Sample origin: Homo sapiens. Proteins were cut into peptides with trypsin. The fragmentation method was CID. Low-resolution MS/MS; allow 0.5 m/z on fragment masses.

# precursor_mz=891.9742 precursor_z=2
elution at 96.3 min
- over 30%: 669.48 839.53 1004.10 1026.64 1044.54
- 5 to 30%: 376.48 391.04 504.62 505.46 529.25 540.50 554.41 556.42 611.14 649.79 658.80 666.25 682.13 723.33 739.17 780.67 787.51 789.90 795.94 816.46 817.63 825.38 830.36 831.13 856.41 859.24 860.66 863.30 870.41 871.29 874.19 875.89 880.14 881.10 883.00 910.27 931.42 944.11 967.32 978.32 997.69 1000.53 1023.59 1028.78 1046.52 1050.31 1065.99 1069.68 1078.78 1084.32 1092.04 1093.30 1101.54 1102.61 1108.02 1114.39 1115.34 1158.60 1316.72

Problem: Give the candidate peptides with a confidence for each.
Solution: {"[+229.1629]-NVLIFDLGGGTFDVS": "confident"}

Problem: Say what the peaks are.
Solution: 669.48: b4 | 682.13: y7 | 739.17: y8 | 816.46: b5 | 817.63: b5 iso1 | 883.00: p-H2O++ | 931.42: b6 | 967.32: y10 | 1044.54: b7 | 1101.54: b8 | 1102.61: b8 iso1 | 1114.39: y11 | 1115.34: y11 iso1 | 1158.60: b9 | 1316.72: b11

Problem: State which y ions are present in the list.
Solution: y7, y8, y10 and y11.

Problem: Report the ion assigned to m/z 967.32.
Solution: The peak at m/z 967.32 belongs to y10, i.e. the last 10 residues (DLGGGTFDVS), charge 1+.